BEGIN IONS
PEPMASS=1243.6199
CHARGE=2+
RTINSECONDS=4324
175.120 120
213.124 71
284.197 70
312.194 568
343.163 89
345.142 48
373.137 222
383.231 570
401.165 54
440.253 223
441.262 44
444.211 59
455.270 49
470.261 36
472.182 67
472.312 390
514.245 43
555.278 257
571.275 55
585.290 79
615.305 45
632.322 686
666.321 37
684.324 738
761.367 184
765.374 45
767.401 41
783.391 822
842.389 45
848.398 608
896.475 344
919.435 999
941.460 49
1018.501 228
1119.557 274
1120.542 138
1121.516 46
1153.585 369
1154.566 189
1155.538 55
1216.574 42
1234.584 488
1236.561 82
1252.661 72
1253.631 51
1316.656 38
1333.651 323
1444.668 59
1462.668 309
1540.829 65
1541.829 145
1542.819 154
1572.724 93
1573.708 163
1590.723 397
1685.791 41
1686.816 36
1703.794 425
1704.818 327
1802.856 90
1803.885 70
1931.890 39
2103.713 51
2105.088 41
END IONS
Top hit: [Formyl]-AIVAGDEVIQEVDTVASEC[Carbamidomethyl]PSLR (0.90)
Modified residues: formylation on the N-terminus and carbamidomethylation on C19; Calculated monoisotopic mass: 2485.2006 Da; Precursor error: +9.9 ppm; Share of listed intensity explained: 70%; Bond coverage: 17 of 22; Neutral mass: 2485.225 Da; Residues whose order the peaks leave open: A1-I2, Q10-E11, C19-L22
Peak identities: 919.435: y8 | 783.391: b8 | 684.324: b7 | 632.322: y5 | 848.398: y7 | 383.231: b4 | 312.194: b3 | 1234.584: y11 | 1153.585: b11 | 896.475: b9 | 1333.651: y12 | 1119.557: y10 | 555.278: b6 | 1018.501: y9 | 440.253: b5 | 373.137: internal AGDE | 761.367: y6 | 1573.708: y14-17 | 175.120: y1 | 1572.724: y14-18 | 343.163: internal VAGD | 1252.661: b12 | 213.124: b2 | 284.197: a3 | 1444.668: y13-18 | 455.270: y4-17 | 765.374: b8-18 | 1216.574: y11-18 | 666.321: b7-18 | 470.261: internal EVIQ | 1686.816: y15-17

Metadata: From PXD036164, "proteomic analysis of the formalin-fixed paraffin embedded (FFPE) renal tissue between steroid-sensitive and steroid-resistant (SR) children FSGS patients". Sample from Homo sapiens. Experimental condition: material: kidney biopsy, formalin-fixed paraffin-embedded; clinical group: focal segmental glomerulosclerosis (children). Proteins were proteolysed with trypsin. The instrument was Q Exactive HF, and the fragmentation method was HCD.